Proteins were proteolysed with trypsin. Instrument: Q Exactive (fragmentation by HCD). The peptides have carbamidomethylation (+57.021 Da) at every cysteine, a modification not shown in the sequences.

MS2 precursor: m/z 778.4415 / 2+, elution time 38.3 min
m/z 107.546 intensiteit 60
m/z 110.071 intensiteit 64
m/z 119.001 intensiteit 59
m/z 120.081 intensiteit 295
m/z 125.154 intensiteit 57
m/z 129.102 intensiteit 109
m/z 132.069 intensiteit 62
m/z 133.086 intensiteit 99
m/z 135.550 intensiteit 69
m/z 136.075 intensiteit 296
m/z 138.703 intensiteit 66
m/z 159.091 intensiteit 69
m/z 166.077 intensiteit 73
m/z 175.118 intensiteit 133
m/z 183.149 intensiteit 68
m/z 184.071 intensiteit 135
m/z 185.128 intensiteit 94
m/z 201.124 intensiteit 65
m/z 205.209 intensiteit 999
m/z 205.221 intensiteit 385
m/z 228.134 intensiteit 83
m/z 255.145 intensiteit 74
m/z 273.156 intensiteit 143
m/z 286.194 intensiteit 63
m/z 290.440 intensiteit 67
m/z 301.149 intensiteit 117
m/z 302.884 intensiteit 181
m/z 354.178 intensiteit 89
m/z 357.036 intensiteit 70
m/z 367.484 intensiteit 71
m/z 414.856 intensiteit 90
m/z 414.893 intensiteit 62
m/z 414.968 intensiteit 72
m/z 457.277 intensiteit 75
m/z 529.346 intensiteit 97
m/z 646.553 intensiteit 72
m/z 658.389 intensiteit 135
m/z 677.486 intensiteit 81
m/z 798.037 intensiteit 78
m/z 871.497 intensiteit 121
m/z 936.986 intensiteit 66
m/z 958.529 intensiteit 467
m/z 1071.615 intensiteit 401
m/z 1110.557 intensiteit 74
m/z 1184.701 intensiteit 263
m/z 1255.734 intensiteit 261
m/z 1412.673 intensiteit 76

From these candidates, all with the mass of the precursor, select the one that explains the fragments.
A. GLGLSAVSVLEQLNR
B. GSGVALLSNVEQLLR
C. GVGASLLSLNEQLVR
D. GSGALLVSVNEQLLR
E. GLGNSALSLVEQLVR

Result: B, GSGVALLSNVEQLLR. Tally of matched b and y ions: 4 for A, 9 for B, 5 for C, 5 for D and 2 for E.

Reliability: very high
Fragment annotation: 175.118 is y1, 184.071 is b3-H2O, 228.134 is internal GVA, 273.156 is a4, 301.149 is b4, 354.178 is b5-H2O, 529.346 is y4, 658.389 is y5, 871.497 is y7, 958.529 is y8, 1071.615 is y9, 1184.701 is y10, 1255.734 is y11